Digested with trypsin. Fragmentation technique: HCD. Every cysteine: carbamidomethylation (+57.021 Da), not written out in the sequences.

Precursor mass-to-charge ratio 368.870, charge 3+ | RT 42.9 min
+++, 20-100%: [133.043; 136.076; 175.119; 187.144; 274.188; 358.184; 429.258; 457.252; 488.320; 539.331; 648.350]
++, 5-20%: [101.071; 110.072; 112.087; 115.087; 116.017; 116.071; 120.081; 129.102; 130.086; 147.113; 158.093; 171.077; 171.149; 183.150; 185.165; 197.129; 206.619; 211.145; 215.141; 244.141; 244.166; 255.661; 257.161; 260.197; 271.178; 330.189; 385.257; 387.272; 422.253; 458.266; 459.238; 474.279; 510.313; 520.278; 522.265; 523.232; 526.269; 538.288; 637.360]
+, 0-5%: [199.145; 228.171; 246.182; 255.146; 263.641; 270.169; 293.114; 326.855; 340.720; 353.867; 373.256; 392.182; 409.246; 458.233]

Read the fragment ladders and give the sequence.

The precursor ion at m/z 368.870 carries charge 3+, so its neutral mass is 1103.588 Da.

y ladder as read from the C-terminus, with water plus a proton (19.018) as the base:
y1 175.119: +156.101 = R
y2 274.188: +99.069 = V
y3 387.272: +113.084 = L/I
y4 488.320: +101.048 = T
y5 648.350: +160.030 = C(+57.02)
Final y -> MH+: 456.25 = an unassigned stretch

b fragments, read from the N-terminus, starting with one proton (1.007):
b2 244.141: +243.134 = possibly D + K, or R + S (order not shown)
b3 358.184: +114.043 = N
b4 457.252: +99.068 = V

These steps get as far as [243.134]NVCTLVR, leaving the gaps open. L is written for L/I.

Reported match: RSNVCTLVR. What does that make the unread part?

RS accounts for the 243.134 gap (calc. 243.133).
Whole peptide: calculated 1103.587 Da, measured 1103.588.

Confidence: 0.99
Labelled peaks: 175.12 (y1); 274.19 (y2); 387.27 (y3); 488.32 (y4); 648.35 (y5); 244.14 (b2); 358.18 (b3); 457.25 (b4); 158.09 (y1-NH3); 257.16 (y2-NH3); 330.19 (a3); 429.26 (a4); 187.14 (int(TL-CO)); 197.13 (int(TL-H2O)); 215.14 (int(TL)); 112.09 (imm. R-NH3); 133.04 (imm. C(cam))